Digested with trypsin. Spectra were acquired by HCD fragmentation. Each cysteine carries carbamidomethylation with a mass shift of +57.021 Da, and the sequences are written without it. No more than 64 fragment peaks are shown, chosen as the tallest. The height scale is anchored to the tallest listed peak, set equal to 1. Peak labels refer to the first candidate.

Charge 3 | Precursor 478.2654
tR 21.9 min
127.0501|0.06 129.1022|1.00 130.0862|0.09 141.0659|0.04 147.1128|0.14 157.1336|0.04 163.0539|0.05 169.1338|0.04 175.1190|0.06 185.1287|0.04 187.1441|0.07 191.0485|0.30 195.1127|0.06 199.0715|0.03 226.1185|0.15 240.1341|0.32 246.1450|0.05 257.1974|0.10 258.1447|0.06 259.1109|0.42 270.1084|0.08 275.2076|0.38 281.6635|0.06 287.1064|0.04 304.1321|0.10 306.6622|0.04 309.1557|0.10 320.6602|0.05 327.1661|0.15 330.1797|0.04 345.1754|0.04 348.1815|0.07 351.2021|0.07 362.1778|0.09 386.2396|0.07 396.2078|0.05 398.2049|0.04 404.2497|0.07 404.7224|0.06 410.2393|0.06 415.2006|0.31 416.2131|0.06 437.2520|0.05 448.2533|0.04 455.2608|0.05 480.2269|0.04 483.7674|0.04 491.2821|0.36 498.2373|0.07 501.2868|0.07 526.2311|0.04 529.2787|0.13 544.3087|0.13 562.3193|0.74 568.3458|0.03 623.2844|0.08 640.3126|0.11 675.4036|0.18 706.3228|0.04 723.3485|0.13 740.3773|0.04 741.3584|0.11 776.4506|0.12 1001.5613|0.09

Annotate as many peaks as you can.
129.1022 [y1-18], 130.0862 [y1-17], 147.1128 [y1], 157.1336 [internal LA-28], 163.0539 [a1], 185.1287 [internal LA], 191.0485 [b1], 226.1185 [internal PQ], 240.1341 [b2-64], 246.1450 [y4^2+], 257.1974 [y2-18], 258.1447 [internal EK], 275.2076 [y2], 281.6635 [y5^2+], 304.1321 [b2], 309.1557 [internal PQT-18], 320.6602 [b5-17^2+], 327.1661 [internal PQT], 345.1754 [internal SEK], 386.2396 [y3-18], 404.2497 [y3], 415.2006 [b3-17], 416.2131 [internal ASEK], 455.2608 [internal KPQT], 491.2821 [y4], 501.2868 [y9^2+], 529.2787 [b4], 544.3087 [y5-18], 562.3193 [y5], 640.3126 [b5-17], 675.4036 [y6], 740.3773 [b6-18], 741.3584 [b6-17], 776.4506 [y7], 1001.5613 [y9]

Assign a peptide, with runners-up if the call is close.
[Carbamyl]-M[Oxidation]IKPQTLASEKK
Match probability: 0.99
Could also be: none close

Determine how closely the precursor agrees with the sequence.
Since the calculated m/z is 478.2658, the error works out to -0.8 ppm.

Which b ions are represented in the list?
b1, b2 and b4.